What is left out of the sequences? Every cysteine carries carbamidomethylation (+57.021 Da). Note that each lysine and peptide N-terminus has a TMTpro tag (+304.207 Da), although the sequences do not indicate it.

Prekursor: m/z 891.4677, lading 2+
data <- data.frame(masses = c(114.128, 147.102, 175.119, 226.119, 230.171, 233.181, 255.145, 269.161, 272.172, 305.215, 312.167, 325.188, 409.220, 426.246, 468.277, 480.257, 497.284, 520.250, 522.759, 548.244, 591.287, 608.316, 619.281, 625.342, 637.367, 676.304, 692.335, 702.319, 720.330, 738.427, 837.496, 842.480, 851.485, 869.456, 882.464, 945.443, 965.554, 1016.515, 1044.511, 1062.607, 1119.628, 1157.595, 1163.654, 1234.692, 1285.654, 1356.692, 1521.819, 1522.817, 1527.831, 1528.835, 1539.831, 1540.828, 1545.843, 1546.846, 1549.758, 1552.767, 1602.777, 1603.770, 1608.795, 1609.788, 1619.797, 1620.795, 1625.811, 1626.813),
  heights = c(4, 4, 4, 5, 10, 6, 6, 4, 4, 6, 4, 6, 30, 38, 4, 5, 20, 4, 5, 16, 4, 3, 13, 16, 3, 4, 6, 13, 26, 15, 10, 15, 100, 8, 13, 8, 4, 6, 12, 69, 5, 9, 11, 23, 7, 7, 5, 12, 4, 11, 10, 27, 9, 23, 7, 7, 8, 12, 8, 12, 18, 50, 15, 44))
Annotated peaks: 175.119 -> y1; 272.172 -> y2; 426.246 -> y4; 497.284 -> y5; 625.342 -> y6; 738.427 -> y7; 837.496 -> y8; 965.554 -> y9; 1062.607 -> y10; 1163.654 -> y11; 1234.692 -> y12; 548.244 -> b1; 619.281 -> b2; 720.330 -> b3; 945.443 -> b5; 1044.511 -> b6; 1157.595 -> b7; 1285.654 -> b8; 1356.692 -> b9; 255.145 -> y2-NH3; 312.167 -> y3-NH3; 409.220 -> y4-NH3; 480.257 -> y5-NH3; 608.316 -> y6-NH3; 702.319 -> b3-H2O; 520.250 -> a1; 591.287 -> a2; 692.335 -> a3; 1016.515 -> a6; 842.480 -> parent-H3PO4(2+); 882.464 -> parent-H2O(2+); 226.119 -> internal PQ; 325.188 -> internal PQV; 637.367 -> internal PQVIQA; 305.215 -> intact tag
Likeliest peptide: Y[Phospho]ATPQVIQAPGPR
Probability correct: 99%
Alternatives: none close
Modifications: phosphorylation on Y1
Molecular formula: C71[13C]7H126N19[15N]2O24P
Monoisotopic mass: 1780.9198 Da
Error: +0.6 ppm
Explained intensity: 50%
Bond coverage: 11 of 12
Organism: Homo sapiens
Observed mass: 1780.921 Da

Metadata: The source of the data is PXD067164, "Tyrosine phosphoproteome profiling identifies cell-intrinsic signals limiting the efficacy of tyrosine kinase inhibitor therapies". The biological source of the sample is Homo sapiens. The sample: material: cultured cancer cells; medium: RPMI-1640 with 10% FBS; extract: phosphotyrosine peptide immunoprecipitation then Fe-NTA enrichment. Proteins were cut into peptides with trypsin. Data were collected with HCD fragmentation on Orbitrap Exploris 480.